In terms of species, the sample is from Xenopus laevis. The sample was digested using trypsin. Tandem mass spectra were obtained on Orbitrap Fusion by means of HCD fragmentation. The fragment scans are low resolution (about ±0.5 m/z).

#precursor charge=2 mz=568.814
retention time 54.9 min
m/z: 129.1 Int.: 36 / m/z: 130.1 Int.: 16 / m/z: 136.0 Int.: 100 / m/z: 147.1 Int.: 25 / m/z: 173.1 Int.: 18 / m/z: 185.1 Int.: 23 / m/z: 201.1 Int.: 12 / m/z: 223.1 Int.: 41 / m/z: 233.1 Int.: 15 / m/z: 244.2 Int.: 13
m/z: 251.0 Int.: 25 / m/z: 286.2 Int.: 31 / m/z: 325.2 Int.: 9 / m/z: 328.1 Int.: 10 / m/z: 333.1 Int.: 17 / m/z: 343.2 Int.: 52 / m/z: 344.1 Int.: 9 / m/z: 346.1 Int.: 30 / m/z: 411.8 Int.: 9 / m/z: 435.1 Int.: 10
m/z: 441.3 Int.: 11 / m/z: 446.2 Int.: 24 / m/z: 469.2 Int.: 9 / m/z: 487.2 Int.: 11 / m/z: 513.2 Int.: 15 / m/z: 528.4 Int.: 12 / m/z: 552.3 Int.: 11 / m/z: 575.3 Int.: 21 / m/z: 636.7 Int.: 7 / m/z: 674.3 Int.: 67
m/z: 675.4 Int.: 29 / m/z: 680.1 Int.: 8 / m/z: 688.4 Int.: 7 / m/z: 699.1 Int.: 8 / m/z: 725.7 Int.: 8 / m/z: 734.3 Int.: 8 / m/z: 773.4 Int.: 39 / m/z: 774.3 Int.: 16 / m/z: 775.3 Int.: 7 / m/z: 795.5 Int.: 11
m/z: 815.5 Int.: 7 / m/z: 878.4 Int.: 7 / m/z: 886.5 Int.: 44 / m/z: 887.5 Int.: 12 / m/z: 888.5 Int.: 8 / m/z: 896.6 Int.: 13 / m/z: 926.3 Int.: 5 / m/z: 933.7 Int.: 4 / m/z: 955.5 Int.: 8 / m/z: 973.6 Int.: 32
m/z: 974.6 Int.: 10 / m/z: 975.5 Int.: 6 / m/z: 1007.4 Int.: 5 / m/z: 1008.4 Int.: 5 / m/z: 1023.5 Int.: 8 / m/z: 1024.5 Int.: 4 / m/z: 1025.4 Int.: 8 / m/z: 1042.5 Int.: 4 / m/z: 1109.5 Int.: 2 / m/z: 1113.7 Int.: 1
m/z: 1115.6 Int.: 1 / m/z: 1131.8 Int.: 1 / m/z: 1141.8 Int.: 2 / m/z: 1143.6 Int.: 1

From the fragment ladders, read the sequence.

In neutral form, the 2+ precursor at m/z 568.814 has a mass of 1135.613 Da.

Take water plus a proton (19.018) as the start and read the y series from the C-terminus:
y1 147.1: +128.1 = K/Q
y ion 333.1: +186.0 = possibly W, or A + D, or E + G, or S + V (order not shown)
y ion 446.2: +113.1 = L/I
y ion 575.3: +129.1 = E
y ion 674.3: +99.0 = V
y ion 773.4: +99.1 = V
y ion 886.5: +113.1 = L/I
y ion 973.6: +87.1 = S
From the final y ion to the full peptide (MH+): 163.0 = Y

From these steps alone: YSLVVEL<186.0>(K/Q). Any L could be I.

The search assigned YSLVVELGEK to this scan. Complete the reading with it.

The gap of 186.0 is GE, calculated 186.064.
Its calculated mass is 1135.612 Da, and the precursor gives 1135.613.

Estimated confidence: 99%
Peak assignments:
147.1  y1
333.1  y3
446.2  y4
575.3  y5
674.3  y6
773.4  y7
886.5  y8
973.6  y9
487.2  y9 2+
251.0  b2
129.1  y1-H2O
955.5  y9-H2O
233.1  b2-H2O
346.1  b3-H2O
223.1  a2
675.4  y6 isotope
774.3  y7 isotope
887.5  y8 isotope
974.6  y9 isotope